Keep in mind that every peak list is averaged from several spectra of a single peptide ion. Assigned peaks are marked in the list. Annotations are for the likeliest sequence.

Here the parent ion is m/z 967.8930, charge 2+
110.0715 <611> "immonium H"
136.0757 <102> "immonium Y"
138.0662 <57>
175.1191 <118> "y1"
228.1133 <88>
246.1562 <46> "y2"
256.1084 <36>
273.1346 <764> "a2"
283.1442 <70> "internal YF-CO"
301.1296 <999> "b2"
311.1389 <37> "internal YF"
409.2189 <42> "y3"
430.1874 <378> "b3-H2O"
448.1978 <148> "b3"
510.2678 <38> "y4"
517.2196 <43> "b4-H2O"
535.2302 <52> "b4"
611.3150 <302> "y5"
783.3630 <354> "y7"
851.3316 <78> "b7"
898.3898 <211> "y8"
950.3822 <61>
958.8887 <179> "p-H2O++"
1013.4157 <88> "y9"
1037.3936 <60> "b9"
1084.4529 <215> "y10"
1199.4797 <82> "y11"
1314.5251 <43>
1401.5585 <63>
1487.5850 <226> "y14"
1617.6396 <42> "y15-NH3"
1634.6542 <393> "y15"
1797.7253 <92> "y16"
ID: HYFSSNDADDGDTTYAR (99%)
Molecular formula: C81H111N23O33; Explained intensity: 94%; Bonds covered: 14 of 16; From protein: Putative outer membrane porin protein NmpC (nmpC, P21420); Position in protein: 44-60; Order not shown by the fragments: S5-N6, G11-D12

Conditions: Sample: Escherichia coli. The peptide ions were fragmented by HCD.